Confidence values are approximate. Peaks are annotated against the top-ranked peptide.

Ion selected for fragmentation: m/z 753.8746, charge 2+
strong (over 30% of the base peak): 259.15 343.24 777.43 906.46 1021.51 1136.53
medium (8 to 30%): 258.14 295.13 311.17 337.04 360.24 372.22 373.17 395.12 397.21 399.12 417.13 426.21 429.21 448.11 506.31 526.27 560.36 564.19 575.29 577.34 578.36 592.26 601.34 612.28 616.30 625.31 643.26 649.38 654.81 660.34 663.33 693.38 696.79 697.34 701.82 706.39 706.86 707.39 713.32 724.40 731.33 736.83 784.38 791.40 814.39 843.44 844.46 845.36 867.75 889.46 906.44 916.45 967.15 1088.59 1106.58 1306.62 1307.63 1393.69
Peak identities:
506.31	y4
577.34	y5
706.39	y6
777.43	y7
906.46	y8
1021.51	y9
1136.53	y10
625.31	y11^2+
1306.62	y12
697.34	y13^2+
258.14	b3
889.46	y8-17
616.30	y11-18^2+
373.17	int. SGLD
Peptide call: ISGLDDEAEAFLAR
Estimated confidence: 0.99
Other possibilities: none
Elemental formula: C65H103N17O24; Calculated mass: 1505.7362 Da; Precursor error: -1.0 ppm; Explained intensity: 34%; Order not shown by the fragments: F11-R14

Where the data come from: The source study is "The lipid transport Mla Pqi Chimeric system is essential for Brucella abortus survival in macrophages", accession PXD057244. Sample species: Brucella abortus. Conditions of this sample: material: cell lysate; extract: Strep-tag affinity pull-down of MpcA (MagStrep XT beads). Digestion enzyme: trypsin. What were the spectra measured on? timsTOF Pro.